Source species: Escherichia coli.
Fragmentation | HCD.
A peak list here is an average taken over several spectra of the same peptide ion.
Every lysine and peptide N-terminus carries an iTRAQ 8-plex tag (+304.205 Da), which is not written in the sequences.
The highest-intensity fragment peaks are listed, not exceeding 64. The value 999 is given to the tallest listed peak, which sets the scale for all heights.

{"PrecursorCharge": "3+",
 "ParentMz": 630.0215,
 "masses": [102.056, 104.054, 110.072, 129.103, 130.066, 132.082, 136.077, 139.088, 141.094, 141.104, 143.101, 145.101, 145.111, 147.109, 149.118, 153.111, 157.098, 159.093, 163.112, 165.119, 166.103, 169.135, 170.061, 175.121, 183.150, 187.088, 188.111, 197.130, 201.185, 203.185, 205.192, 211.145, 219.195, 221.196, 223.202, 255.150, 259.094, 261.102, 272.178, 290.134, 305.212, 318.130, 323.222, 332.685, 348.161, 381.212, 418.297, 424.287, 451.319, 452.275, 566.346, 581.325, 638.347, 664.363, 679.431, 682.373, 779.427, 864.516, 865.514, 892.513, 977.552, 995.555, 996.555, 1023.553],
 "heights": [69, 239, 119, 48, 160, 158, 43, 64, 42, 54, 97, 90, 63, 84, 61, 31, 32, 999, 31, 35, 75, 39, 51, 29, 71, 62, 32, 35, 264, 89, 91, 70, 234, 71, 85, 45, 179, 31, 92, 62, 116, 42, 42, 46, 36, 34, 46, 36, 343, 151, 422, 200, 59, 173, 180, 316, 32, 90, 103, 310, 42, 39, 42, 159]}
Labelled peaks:
451.319,y1 +K
566.346,y2 +D
679.431,y3 +I
865.514,y4 +W
996.555,y5 +M
581.325,b2 +FE
682.373,b3 +T
779.427,b4 +P
892.513,b5 +L
1023.553,b6 +M
664.363,b3-H2O
424.287,a1
864.516,a5
995.555,a6
183.150,internal PL-CO
211.145,internal PL
290.134,internal MW-CO
318.130,internal MW
102.056,imm. E
104.054,imm. M
159.093,imm. W
305.212,intact tag
Match: FETPLMWIDK (prob. 0.99)
Elemental formula: C75[13C]14H138N18[15N]2O22S
Monoisotopic mass: 1887.0426 Da
Protein's organism: Escherichia coli